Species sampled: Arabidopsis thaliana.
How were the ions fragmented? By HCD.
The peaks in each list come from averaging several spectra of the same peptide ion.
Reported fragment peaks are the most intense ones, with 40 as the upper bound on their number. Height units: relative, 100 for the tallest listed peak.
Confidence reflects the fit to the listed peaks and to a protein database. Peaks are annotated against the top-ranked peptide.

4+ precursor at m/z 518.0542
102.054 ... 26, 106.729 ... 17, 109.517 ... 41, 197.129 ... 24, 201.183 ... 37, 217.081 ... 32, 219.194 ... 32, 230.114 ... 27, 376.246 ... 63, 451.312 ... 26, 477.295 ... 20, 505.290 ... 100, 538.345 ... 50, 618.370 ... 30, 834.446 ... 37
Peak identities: 451.31 y1; 538.35 y2; 376.25 b1; 505.29 b2; 618.37 b3; 834.45 b5; 477.30 a2; 217.08 int SE; 230.11 int TQ; 102.05 E immonium
Plausible peptides:
1) (itraq8)-AEISELITQLESK(itraq8), 99%
Share of listed intensity explained: 73%; Cleavages seen: 6 of 12; Organism: Arabidopsis thaliana